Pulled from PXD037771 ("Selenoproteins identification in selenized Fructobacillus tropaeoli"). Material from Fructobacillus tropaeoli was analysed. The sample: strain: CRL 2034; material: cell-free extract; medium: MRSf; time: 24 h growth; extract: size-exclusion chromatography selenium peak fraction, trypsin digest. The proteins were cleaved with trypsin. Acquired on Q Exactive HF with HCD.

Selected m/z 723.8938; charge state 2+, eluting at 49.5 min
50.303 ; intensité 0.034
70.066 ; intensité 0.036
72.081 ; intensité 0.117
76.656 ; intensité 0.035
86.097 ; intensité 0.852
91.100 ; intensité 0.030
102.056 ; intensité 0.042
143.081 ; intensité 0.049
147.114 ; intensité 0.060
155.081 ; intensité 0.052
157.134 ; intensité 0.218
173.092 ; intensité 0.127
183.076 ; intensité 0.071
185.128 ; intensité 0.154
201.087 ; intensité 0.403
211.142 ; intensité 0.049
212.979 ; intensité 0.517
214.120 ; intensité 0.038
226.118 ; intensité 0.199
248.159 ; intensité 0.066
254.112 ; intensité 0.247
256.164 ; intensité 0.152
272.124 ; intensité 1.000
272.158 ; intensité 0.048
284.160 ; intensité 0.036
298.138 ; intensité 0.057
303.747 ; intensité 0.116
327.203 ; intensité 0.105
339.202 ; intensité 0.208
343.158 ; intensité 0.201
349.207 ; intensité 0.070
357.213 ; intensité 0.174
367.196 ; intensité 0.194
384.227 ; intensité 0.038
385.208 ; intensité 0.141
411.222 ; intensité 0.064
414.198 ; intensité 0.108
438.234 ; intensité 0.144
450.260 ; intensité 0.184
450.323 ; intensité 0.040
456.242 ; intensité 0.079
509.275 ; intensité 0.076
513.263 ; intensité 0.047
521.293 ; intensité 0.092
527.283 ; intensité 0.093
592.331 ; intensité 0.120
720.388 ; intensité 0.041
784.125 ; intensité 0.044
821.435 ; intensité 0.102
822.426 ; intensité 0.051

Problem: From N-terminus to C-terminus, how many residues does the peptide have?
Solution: The peptide has 15 residues.

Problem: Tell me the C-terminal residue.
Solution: K, that is, lysine.

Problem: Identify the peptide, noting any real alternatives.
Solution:
#1 EAAIAAVTQAATTTK (prob. 0.99)

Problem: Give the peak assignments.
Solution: Imm-V at 72.081; Imm-L/I at 86.097; a1 at 102.056; internal-AA at 143.081; y1 at 147.114; internal-AI-CO at 157.134; a2 at 173.092; b2-H2O at 183.076; internal-AI at 185.128; b2 at 201.087; y2 at 248.159; b3-H2O at 254.112; internal-AAI at 256.164; b3 at 272.124; internal-AVT at 272.158; internal-AAIA at 327.203; y3 at 349.207; a4 at 357.213; b4-H2O at 367.196; b4 at 385.208; y8²⁺ at 411.222; b5-H2O at 438.234; y4 at 450.260; b5 at 456.242; b6-H2O at 509.275; y5 at 521.293; b6 at 527.283; y6 at 592.331; y7 at 720.388; y8 at 821.435

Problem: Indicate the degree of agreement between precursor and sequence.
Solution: The mass error is +0.3 ppm, as the calculated m/z is 723.8936.

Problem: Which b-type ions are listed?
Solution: b2, b3, b4, b5 and b6.

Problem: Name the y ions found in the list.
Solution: y1, y2, y3, y4, y5, y6, y7 and y8.

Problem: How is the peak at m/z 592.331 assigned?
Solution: The ion observed at m/z 592.331 is y6. It represents the last 6 residues (AATTTK), charge 1+.